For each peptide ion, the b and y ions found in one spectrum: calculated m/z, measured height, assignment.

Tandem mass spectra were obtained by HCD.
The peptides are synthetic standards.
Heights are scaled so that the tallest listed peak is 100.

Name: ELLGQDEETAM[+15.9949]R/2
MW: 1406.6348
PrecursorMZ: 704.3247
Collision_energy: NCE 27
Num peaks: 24
175.119 7 y1
243.134 72 b2
322.154 9 y2
356.218 11 b3
376.666 1 y6^2+
393.191 14 y3
413.239 4 b4
494.239 23 y4
498.209 11 y8^2+
526.719 11 y9^2+
541.298 3 b5
583.261 62 y10^2+
623.282 22 y5
639.803 5 y11^2+
656.325 2 b6
752.324 26 y6
785.368 2 b7
867.351 71 y7
914.410 2 b8
995.410 19 y8
1015.458 1 b9
1052.431 100 y9
1086.495 1 b10
1165.515 28 y10

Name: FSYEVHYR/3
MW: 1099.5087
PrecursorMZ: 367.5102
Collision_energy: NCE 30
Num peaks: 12
175.119 25 y1
235.108 5 b2
238.124 30 y3^2+
287.658 13 y4^2+
338.182 39 y2
352.180 4 y5^2+
433.711 14 y6^2+
475.241 74 y3
477.227 6 y7^2+
574.310 82 y4
703.352 100 y5
866.416 5 y6

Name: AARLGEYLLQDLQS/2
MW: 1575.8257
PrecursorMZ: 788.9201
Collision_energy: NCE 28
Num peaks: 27
106.050 3 y1
143.081 1 b2
234.108 58 y2
299.183 13 b3
347.193 8 y3
381.201 5 b7^2+
412.267 6 b4
437.743 26 b8^2+
462.219 4 y4
469.288 6 b5
494.285 21 b9^2+
558.314 10 b10^2+
590.278 7 y5
598.331 37 b6
615.828 44 b11^2+
672.370 5 b12^2+
703.362 3 y6
736.399 2 b13^2+
761.394 36 b7
816.446 1 y7
874.478 100 b8
979.509 1 y8
987.562 86 b9
1115.621 45 b10
1230.648 100 b11
1343.732 48 b12
1434.759 1 y12

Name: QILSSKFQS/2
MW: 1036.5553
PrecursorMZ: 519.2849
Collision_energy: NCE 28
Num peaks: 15
106.050 5 y1
234.108 16 y2
242.150 39 b2
342.172 2 y6^2+
355.234 8 b3
381.177 14 y3
398.714 3 y7^2+
442.266 2 b4
466.764 11 b8^2+
509.272 22 y4
596.304 48 y5
683.336 100 y6
796.420 87 y7
804.461 7 b7
909.504 5 y8

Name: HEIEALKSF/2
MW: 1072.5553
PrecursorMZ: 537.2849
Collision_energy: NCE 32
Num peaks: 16
166.086 31 y1
253.118 49 y2
267.109 74 b2
380.193 24 b3
381.213 30 y3
411.229 3 b7^2+
454.745 42 b8^2+
494.297 5 y4
509.235 25 b4
565.334 6 y5
580.273 100 b5
693.357 96 b6
807.461 13 y7
821.452 12 b7
908.484 2 b8
936.504 7 y8

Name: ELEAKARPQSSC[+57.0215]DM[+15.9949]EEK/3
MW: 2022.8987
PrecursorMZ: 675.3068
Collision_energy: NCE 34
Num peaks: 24
147.113 62 y1
243.134 82 b2
276.155 67 y2
372.177 29 b3
405.198 15 y3
443.214 4 b4
552.233 34 y4
613.737 12 y10^2+
667.260 10 y5
679.330 4 b12^2+
691.787 14 y11^2+
727.306 99 y12^2+
736.844 33 b13^2+
791.353 80 y13^2+
798.447 5 b7
810.361 11 b14^2+
826.872 93 y14^2+
874.883 8 b15^2+
891.393 100 y15^2+
914.323 8 y7
939.404 4 b16^2+
947.935 4 y16^2+
1001.355 8 y8
1226.466 11 y10

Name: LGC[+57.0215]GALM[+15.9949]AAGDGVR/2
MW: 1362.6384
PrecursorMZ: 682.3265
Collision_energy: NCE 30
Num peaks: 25
171.113 12 b2
175.119 24 y1
331.143 29 b3
331.209 41 y3
388.165 13 b4
396.687 4 y8^2+
446.236 7 y4
453.229 8 y9^2+
459.202 46 b5
488.748 7 y10^2+
503.257 62 y5
572.286 24 b6
574.294 59 y6
597.274 78 y12^2+
625.784 44 y13^2+
645.331 100 y7
719.321 9 b7
790.359 11 b8
792.367 96 y8
861.396 11 b9
905.451 80 y9
976.488 29 y10
1033.510 59 y11
1193.540 6 y12
1250.562 11 y13

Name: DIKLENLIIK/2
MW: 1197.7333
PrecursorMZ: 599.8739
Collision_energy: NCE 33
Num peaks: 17
147.113 33 y1
229.118 7 b2
260.197 36 y2
357.213 2 b3
373.281 8 y3
413.737 2 b7^2+
421.771 1 y7^2+
485.818 100 y8^2+
542.360 36 y9^2+
599.340 6 b5
713.383 8 b6
729.451 38 y6
826.467 16 b7
842.535 79 y7
939.551 10 b8
970.630 29 y8
1052.635 3 b9

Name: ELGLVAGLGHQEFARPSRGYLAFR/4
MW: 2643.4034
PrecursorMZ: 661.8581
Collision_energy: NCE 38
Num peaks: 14
175.119 100 y1
243.134 23 b2
300.155 29 b3
322.187 12 y2
533.793 18 y9^2+
612.320 18 y15^3+
631.327 25 y16^3+
669.022 13 y17^3+
688.029 47 y18^3+
711.708 77 y19^3+
744.731 57 y20^3+
801.433 30 y22^3+
849.447 23 y14^2+
1031.540 13 y18^2+

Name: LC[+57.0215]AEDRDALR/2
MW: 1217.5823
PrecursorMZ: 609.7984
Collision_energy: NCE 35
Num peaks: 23
175.119 100 y1
274.122 36 b2
288.203 5 y2
315.688 96 y5^2+
345.159 8 b3
359.240 96 y3
373.201 43 y6^2+
430.682 1 b7^2+
437.723 4 y7^2+
466.201 2 b8^2+
473.241 16 y8^2+
474.202 2 b4
474.267 19 y4
522.743 1 b9^2+
553.256 24 y9^2+
589.229 2 b5
630.368 7 y5
745.330 6 b6
860.357 63 b7
931.394 22 b8
945.475 4 y8
1044.478 26 b9
1105.505 1 y9